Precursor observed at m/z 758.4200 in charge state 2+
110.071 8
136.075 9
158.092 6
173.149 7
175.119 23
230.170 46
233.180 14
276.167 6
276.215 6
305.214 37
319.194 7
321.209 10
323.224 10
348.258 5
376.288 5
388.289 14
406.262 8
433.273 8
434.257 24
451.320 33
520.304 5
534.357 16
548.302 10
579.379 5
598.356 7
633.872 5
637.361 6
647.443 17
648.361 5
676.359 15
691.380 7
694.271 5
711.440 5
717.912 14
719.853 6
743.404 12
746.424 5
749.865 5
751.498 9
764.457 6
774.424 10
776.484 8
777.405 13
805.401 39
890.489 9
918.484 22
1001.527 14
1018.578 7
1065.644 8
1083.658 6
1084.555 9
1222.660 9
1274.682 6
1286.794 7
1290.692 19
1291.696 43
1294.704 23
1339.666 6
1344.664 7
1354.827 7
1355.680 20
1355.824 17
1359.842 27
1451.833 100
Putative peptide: [+304.2071]-ENQELM[+15.9949]K[+304.2071]
Posterior probability: 99%
Modifications: a TMTpro tag on the N-terminus, oxidation on M6 and a TMTpro tag on K7
Elemental formula: C52[13C]14H112N12[15N]4O21S
Backbone bonds with an ion: 6 of 6
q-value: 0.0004
What each peak is:
mz,ion
451.32,y1
598.36,y2
711.44,y3
434.26,b1
548.30,b2
676.36,b3
805.40,b4
918.48,b5
534.36,y2-CH4SO
647.44,y3-CH4SO
776.48,y4-CH4SO
1001.53,b6-CH4SO
406.26,a1
520.30,a2
648.36,a3
777.41,a4
890.49,a5
305.21,whole tag

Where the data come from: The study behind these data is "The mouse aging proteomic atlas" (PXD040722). This one is from Mus musculus. Conditions of this sample: strain: C57BL/6J; genotype: wild type; mixed in run: ages 6, 15, 24 and 30 months. Protein cleavage by trypsin. Instrument | Orbitrap Fusion Lumos.